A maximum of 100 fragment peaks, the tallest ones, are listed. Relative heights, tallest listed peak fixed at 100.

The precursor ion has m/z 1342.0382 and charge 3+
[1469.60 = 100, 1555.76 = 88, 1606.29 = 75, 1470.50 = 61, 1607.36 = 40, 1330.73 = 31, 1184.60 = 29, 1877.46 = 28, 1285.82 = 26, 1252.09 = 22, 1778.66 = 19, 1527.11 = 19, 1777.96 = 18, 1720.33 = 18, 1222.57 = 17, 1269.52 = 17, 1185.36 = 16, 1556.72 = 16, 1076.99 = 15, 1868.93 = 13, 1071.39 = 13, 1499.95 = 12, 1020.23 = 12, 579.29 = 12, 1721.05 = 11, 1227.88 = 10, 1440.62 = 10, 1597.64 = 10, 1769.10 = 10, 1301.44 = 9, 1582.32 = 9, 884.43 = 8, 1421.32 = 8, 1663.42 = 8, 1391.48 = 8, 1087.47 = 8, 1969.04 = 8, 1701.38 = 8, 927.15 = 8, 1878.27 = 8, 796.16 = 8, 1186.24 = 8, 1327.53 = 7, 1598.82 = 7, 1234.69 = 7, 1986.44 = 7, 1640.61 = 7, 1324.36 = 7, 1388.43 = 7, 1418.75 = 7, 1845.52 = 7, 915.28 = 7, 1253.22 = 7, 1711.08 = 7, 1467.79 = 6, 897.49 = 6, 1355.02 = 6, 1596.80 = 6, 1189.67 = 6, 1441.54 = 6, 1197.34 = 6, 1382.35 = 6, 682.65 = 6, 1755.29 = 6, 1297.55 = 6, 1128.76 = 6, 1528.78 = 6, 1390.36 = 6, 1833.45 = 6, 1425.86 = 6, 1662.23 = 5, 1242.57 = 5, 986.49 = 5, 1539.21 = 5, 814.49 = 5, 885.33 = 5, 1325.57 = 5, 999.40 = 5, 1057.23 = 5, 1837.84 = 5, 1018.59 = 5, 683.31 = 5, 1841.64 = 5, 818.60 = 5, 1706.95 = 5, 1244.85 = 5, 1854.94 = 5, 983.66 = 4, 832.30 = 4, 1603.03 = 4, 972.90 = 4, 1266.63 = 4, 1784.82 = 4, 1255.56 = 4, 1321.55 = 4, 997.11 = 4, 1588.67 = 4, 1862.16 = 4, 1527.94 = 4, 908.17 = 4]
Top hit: VATAQDDITGDGTTSNVLIIGELLKQADLYISEGLHPR
Conf.: near certain, 99%
Error: +3.2 ppm | Explained intensity: 44% | Cleavages seen: 14 of 37 | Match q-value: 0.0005 | Stretches of unproven order: V1-A4, Q5-D6, D7-I8, T14-V17, G21-D28, Y30-E33, G34-R38
Assignments:
579.29	y(5)
1071.39	y(9)
1184.60	y(10) +L
1020.23	y(18)++
1076.99	y(19)++ +I
1189.67	y(21)++ +LI
1390.36	y(25)++
1440.62	y(26)++ +T
1469.60	y(27)++ +G
1527.11	y(28)++ +D
1555.76	y(29)++ +G
1720.33	y(32)++ +DIT
1841.64	y(34)++ +QD
814.49	b(8)
915.28	b(9) +T
1087.47	b(11) +GD
1330.73	y(24)-H2O++
683.31	b(7)-H2O
897.49	b(9)-H2O
1252.09	y(35)+++ or b(36)+++
1606.29	y(30)++ or b(31)-H2O++
1877.46	y(35)++ or b(36)++

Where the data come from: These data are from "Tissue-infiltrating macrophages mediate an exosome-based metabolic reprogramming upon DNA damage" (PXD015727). This one is from Mus musculus. Sample details: run type: fraction series; material: bone marrow-derived macrophage conditioned medium; medium: serum-free medium; time: 24 hours culture; extract: SDS-PAGE gel slices, in-gel trypsin digest. Enzyme: trypsin. Acquired on LTQ Orbitrap. Low-resolution MS/MS; allow 0.5 m/z on fragment masses.